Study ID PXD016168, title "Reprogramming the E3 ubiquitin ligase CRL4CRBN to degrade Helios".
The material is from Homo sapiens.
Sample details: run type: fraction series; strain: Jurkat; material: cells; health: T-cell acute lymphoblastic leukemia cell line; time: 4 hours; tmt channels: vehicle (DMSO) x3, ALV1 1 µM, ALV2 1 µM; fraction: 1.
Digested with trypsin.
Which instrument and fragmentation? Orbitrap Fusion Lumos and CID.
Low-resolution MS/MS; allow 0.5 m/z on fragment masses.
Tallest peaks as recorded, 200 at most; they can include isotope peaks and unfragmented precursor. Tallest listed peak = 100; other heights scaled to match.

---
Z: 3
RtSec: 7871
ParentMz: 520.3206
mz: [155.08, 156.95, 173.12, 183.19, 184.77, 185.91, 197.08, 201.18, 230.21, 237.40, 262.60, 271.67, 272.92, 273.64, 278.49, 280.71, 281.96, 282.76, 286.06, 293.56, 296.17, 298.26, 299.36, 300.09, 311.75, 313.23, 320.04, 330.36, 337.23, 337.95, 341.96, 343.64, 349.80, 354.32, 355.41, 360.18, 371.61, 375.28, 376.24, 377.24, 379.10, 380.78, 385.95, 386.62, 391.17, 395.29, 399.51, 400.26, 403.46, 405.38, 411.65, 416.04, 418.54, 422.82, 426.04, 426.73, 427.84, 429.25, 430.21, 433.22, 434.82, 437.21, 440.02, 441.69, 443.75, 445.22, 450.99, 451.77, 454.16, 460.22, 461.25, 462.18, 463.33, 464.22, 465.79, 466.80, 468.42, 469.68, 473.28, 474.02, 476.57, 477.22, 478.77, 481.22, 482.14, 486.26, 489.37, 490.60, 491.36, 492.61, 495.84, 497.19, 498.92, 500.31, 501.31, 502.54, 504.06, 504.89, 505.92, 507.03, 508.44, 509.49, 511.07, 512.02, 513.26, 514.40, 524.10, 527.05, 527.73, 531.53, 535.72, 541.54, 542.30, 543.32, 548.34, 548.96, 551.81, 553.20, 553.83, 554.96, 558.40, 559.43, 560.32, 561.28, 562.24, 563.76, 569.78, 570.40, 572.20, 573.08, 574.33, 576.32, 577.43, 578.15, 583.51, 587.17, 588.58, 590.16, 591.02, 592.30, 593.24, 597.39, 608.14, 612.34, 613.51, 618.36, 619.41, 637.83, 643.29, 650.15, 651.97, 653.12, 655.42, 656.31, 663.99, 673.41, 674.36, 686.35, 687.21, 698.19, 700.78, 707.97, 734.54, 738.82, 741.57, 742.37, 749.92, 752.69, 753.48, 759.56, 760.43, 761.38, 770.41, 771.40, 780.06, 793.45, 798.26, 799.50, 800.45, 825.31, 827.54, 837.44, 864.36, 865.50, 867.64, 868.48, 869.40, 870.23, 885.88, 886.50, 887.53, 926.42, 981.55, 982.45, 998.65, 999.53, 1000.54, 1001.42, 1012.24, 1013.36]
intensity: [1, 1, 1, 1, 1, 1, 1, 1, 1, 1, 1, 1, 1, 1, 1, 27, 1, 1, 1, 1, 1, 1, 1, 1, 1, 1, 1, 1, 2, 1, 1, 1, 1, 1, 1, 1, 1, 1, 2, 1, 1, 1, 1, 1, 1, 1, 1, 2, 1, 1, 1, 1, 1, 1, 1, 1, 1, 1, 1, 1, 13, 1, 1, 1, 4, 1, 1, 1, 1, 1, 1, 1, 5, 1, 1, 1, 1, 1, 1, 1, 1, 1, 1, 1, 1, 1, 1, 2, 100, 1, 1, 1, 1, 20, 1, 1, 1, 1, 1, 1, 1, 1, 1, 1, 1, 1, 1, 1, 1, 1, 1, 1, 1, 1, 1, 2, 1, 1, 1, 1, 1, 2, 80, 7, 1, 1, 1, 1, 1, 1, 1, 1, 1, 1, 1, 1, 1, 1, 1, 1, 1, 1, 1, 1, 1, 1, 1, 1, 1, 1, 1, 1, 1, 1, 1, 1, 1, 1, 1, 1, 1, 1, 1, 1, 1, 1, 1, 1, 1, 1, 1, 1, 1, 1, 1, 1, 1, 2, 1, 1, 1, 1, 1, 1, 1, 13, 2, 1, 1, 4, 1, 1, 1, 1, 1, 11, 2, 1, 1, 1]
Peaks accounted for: y_1+ +K[+229.1629] at 376.24; y_2+ +S at 463.33; y_3+ +P at 560.32; y_3++ at 280.71; y_4++ +I at 337.23; b_5+ at 799.50; b_5++ at 400.26; b_6+ +S at 886.50; b_6++ at 443.75; b_7+ +I at 999.53; b_7++ at 500.31; b_6-H2O+ at 868.48; b_6-H2O++ at 434.82; b_7-H2O++ at 491.36; y_1+ isotope at 377.24; y_2+ isotope at 464.22; y_3+ isotope at 561.28; b_5+ isotope at 800.45; b_6-H2O+ isotope at 869.40; b_6+ isotope at 887.53; b_7+ isotope at 1000.54
Interpretation: [+229.1629]-EIDVISIPSK[+229.1629] - 99%
Mods: a TMT 6/10/11-plex tag on the N-terminus and a TMT 6/10/11-plex tag on K10
Molecular formula: C65[13C]8H125N13[15N]2O21
Precursor error: +1.0 ppm
Intensity explained: 91%
Cleavages seen: 5 of 9
Protein: Kinesin-like protein KIF2C (KIF2C, Q99661)
Location: 277-286
Protein's organism: Homo sapiens
Residues whose order the peaks leave open: E1-I5